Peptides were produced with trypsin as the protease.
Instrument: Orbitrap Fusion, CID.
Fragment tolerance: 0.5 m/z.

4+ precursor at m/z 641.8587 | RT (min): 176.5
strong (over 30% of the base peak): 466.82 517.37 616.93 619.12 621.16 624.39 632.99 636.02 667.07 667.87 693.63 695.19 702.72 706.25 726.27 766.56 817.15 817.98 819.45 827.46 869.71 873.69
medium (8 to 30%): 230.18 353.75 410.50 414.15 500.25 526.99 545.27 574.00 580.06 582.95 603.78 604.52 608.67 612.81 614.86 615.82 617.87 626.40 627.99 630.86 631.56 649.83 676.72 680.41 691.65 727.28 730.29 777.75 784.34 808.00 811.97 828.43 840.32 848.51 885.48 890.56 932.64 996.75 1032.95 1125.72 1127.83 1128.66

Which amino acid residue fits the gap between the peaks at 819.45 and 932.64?
The residue matching the gap of 113.19 is leucine or isoleucine (L/I), residue mass 113.08.

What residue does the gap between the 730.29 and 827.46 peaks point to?
It works out to 97.17, which fits proline (P) (residue mass 97.05).

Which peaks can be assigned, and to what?
500.25 y4
730.29 y6 +VM
827.46 y7 +P
667.07 y12 2+
702.72 y13 2+ +A
766.56 y14 2+ +Q
817.15 y15 2+ +T
545.27 y15 3+
873.69 y16 2+ +I
582.95 y16 3+
706.25 b6
353.75 b6 2+
819.45 b7 +L
410.50 b7 2+
932.64 b8 +I
466.82 b8 2+
517.37 b9 2+ +T
784.34 b14 2+
869.71 b16 2+ +VA
1032.95 b19 2+ +PVM

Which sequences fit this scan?
HDLINLLITQATPHVAPVMPLDR
How sure: 99%

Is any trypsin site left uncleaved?
None were missed.